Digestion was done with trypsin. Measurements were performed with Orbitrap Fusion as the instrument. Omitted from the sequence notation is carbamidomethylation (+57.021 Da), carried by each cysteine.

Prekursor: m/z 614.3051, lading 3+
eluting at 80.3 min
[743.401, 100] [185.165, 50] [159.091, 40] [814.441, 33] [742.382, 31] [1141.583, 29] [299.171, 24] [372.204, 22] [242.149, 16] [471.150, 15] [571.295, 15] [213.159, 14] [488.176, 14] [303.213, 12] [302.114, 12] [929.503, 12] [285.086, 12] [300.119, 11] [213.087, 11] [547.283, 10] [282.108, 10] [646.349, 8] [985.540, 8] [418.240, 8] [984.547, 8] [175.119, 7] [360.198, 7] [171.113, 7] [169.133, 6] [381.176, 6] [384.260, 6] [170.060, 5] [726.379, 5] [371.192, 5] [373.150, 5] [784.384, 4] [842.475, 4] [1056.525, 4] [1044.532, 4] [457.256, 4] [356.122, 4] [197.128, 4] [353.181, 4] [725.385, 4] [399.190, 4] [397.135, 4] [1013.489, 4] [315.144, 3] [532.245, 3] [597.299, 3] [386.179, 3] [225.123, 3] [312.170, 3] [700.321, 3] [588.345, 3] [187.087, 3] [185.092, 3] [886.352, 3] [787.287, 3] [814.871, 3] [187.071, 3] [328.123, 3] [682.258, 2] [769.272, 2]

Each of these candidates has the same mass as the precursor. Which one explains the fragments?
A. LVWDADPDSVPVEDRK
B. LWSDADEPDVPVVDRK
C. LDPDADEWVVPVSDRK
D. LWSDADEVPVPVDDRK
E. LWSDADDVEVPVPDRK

Answer: A

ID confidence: firm
Identified fragments:
743.401	y6
185.165	a2
159.091	immonium W
1141.583	y10
372.204	y6^2+
571.295	y10^2+
213.159	b2
488.176	int WDAD
303.213	y2
302.114	int WD
929.503	y8
300.119	int PDS
213.087	int DP
547.283	y4
282.108	int PDS-H2O
646.349	y5
418.240	y3
169.133	int VP-CO
726.379	y6-NH3
373.150	int WDA
842.475	y7
1044.532	y9
197.128	int VP
725.385	y6-H2O
597.299	int PVEDR
185.092	int DP-CO
814.871	y14^2+
187.071	int DA
Apparently also in the isolation window: AVAGWPLGDGQR (2+, m/z 613.82): b2 171.113, y1 175.119, b3 242.149, b4 299.171, y3 360.198, y5 532.245, y7 742.382, y10 1056.525